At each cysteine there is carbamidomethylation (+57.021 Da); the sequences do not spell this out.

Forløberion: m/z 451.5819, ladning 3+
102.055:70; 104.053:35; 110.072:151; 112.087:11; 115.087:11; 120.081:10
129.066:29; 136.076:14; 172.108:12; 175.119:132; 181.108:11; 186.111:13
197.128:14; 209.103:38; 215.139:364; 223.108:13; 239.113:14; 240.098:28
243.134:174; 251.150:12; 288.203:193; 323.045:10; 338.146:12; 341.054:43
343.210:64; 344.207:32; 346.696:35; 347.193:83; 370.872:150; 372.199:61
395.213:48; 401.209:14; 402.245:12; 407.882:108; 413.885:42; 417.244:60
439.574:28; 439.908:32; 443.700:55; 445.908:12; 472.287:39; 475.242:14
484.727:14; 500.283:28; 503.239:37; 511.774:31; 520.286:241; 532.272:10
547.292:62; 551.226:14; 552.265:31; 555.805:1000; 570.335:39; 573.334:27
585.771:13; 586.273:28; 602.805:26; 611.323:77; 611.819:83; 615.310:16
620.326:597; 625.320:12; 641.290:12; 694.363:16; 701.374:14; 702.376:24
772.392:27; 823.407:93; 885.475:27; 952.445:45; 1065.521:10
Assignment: LEAHLTRDELR (confident)
Molecular formula: C57H97N19O19
Mass error: +2.3 ppm
Matched intensity: 75%
Taxon: Homo sapiens
Measured neutral mass: 1351.724 Da
Order taken from the database: H4-L5, T6-R7
Assignments: 175.119 (y1), 288.203 (y2), 417.244 (y3), 532.272 (y4), 395.213 (y6++), 520.286 (y8++), 347.193 (y8+++), 555.805 (y9++), 370.872 (y9+++), 620.326 (y10++), 413.885 (y10+++), 243.134 (b2), 772.392 (y6-NH3), 885.475 (y7-NH3), 511.774 (y8-NH3++), 547.292 (y9-NH3++), 611.323 (y10-H2O++), 611.819 (y10-NH3++), 215.139 (a2), 445.908 (prec-NH3+++), 181.108 (internal AH-CO), 209.103 (internal AH), 251.150 (internal HL), 338.146 (internal EAH), 102.055 (E immonium), 110.072 (H immonium), 112.087 (R-NH3 immonium)

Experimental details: The sample under study is from Homo sapiens. Deep site-specific mapping of SUMO2/3 acceptor lysines in human U2OS cells using a lysine-deficient (K0) SUMO enrichment strategy, with analysis of co-modification by phosphorylation and other PTMs. Replicate preparations in several series were analysed both unfractionated and as peptide fractions. Conditions of this sample: strain: U2OS; material: cells; method: Q Exactive HF; fraction: F2. The protein sample was treated with trypsin for digestion. Fragmented by HCD.